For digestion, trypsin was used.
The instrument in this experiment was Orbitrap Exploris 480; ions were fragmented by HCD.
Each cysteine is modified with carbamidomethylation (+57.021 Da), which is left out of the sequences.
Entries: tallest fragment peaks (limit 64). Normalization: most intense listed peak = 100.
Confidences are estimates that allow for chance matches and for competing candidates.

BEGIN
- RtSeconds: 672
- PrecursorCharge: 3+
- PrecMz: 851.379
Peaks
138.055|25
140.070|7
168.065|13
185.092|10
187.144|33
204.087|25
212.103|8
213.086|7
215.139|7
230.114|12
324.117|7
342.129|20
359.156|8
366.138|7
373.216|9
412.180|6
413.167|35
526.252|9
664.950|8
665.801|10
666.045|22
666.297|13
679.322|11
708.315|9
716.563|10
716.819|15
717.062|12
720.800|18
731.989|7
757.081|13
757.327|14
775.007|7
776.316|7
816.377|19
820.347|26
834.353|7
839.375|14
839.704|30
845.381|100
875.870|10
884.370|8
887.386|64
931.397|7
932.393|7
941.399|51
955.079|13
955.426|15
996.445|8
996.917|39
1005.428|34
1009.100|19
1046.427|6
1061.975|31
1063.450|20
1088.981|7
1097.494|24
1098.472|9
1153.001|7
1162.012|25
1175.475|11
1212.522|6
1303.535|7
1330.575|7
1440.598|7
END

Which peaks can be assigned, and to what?
212.103 [b2-H2O] | 213.086 [b2-NH3] | 230.114 [b2] | 342.129 [b3-NH3] | 359.156 [b3] | 412.180 [b4-H2O] | 413.167 [b4-NH3] | 526.252 [b5-NH3] | 679.322 [y6] | 720.800 [y12^2+] | 775.007 [y20^3+] | 776.316 [y13-NH3^2+] | 816.377 [y7] | 820.347 [y14^2+] | 845.381 [precursor-H2O^3+] | 875.870 [y15-NH3^2+] | 884.370 [y15^2+] | 931.397 [y8] | 932.393 [y16-H2O^2+] | 941.399 [y16^2+] | 996.917 [y17-NH3^2+] | 1005.428 [y17^2+] | 1046.427 [y9] | 1061.975 [y18^2+] | 1088.981 [y19-NH3^2+] | 1097.494 [y19^2+] | 1153.001 [y20-H2O^2+] | 1162.012 [y20^2+] | 1175.475 [y10] | 1212.522 [y21^2+] | 1303.535 [y11] | 1440.598 [y12]

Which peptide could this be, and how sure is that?
1. QTEALQNQAQHQEDDHSQMGTR (99%)